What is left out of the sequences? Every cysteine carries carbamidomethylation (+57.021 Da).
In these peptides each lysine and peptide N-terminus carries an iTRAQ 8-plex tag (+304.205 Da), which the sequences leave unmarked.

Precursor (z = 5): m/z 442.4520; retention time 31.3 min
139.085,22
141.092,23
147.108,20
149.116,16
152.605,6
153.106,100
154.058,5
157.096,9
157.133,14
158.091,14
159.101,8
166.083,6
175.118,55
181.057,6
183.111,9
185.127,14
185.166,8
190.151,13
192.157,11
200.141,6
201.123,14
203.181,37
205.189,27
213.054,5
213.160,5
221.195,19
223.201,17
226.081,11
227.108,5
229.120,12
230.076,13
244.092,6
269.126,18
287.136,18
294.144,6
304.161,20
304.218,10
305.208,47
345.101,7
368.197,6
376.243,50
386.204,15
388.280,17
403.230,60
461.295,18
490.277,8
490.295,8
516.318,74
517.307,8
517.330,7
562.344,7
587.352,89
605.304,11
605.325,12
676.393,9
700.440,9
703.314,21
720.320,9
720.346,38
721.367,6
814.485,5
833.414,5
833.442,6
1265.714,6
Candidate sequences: {"ANDDLKENIAIVER": 0.99}
Formula: C81[13C]14H162N26[15N]2O31; Monoisotopic mass: 2207.2371 Da; Precursor mass error: -6.1 ppm; Cleavages seen: 13 of 13; Measured neutral mass: 2207.224 Da; Order not fixed by the main ion series: none
Marked peaks:
- 587.352: y5
- 516.318: y4
- 403.230: y3
- 175.118: y1
- 376.243: b1
- 720.346: b4
- 703.314: b4-17
- 304.161: y2
- 287.136: y2-17
- 386.204: y3-17
- 201.123: int(DL-28)
- 158.091: y1-17
- 185.127: int(IA)
- 157.133: int(IA-28)
- 230.076: int(ND)
- 229.120: int(DL)
- 605.325: b3
- 226.081: int(EN-18)
- 700.440: y6
- 676.393: int(KEN)
- 185.166: int(IV-28)
- 490.295: b2
- 833.442: b5
- 1265.714: b6
- 244.092: int(EN)
- 814.485: y7
- 213.160: int(IV)

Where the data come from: Biological source: Felis catus. Sample details: time: 7 days post-infection. Digested with trypsin. Data acquired on TripleTOF 5600.